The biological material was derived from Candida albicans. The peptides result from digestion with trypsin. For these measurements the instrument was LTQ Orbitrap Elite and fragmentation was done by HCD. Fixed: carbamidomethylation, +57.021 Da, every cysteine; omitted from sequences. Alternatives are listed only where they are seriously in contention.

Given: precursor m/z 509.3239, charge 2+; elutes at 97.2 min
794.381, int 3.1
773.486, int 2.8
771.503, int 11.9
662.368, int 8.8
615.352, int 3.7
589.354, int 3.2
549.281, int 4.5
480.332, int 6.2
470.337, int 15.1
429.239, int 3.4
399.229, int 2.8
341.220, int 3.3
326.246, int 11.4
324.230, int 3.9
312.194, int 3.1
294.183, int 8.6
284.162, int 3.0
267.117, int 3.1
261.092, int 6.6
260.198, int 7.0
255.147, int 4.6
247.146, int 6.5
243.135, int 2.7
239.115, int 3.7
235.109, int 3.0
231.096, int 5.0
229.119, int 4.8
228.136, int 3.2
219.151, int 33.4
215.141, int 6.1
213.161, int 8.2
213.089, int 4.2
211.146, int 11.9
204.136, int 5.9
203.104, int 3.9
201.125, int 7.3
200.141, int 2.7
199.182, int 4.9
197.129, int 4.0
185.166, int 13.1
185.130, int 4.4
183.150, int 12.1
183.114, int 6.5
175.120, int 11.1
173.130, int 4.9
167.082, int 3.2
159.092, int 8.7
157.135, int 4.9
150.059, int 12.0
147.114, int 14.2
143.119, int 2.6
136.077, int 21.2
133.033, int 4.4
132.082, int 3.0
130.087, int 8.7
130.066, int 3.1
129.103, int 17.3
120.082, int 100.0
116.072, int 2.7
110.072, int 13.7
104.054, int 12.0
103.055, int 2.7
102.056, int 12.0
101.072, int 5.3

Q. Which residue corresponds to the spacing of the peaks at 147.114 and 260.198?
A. The gap amounts to 113.084; the matching residue is leucine or isoleucine (L/I) at residue mass 113.084.

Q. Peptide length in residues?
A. A total of 9 residues.

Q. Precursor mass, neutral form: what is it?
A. 1016.633 Da, from (m/z − 1.00728) × 2.

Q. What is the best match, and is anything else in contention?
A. FVTSLPIIK
Posterior probability: 98%

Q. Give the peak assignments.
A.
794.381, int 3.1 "?"
773.486, int 2.8 "?"
771.503, int 11.9 "y7"
662.368, int 8.8 "?"
615.352, int 3.7 "?"
589.354, int 3.2 "?"
549.281, int 4.5 "?"
480.332, int 6.2 "?"
470.337, int 15.1 "y4"
429.239, int 3.4 "?"
399.229, int 2.8 "int TSLP"
341.220, int 3.3 "?"
326.246, int 11.4 "?"
324.230, int 3.9 "int LPI"
312.194, int 3.1 "?"
294.183, int 8.6 "?"
284.162, int 3.0 "?"
267.117, int 3.1 "?"
261.092, int 6.6 "?"
260.198, int 7.0 "y2"
255.147, int 4.6 "?"
247.146, int 6.5 "b2"
243.135, int 2.7 "?"
239.115, int 3.7 "?"
235.109, int 3.0 "?"
231.096, int 5.0 "?"
229.119, int 4.8 "?"
228.136, int 3.2 "?"
219.151, int 33.4 "a2"
215.141, int 6.1 "?"
213.161, int 8.2 "?"
213.089, int 4.2 "?"
211.146, int 11.9 "?"
204.136, int 5.9 "?"
203.104, int 3.9 "?"
201.125, int 7.3 "?"
200.141, int 2.7 "?"
199.182, int 4.9 "?"
197.129, int 4.0 "?"
185.166, int 13.1 "?"
185.130, int 4.4 "?"
183.150, int 12.1 "?"
183.114, int 6.5 "?"
175.120, int 11.1 "?"
173.130, int 4.9 "?"
167.082, int 3.2 "?"
159.092, int 8.7 "?"
157.135, int 4.9 "?"
150.059, int 12.0 "?"
147.114, int 14.2 "y1"
143.119, int 2.6 "?"
136.077, int 21.2 "?"
133.033, int 4.4 "?"
132.082, int 3.0 "?"
130.087, int 8.7 "y1-NH3"
130.066, int 3.1 "?"
129.103, int 17.3 "y1-H2O"
120.082, int 100.0 "imm. F"
116.072, int 2.7 "?"
110.072, int 13.7 "?"
104.054, int 12.0 "?"
103.055, int 2.7 "?"
102.056, int 12.0 "?"
101.072, int 5.3 "?"

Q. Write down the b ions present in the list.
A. b2.

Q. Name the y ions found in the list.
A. y1, y2, y4 and y7.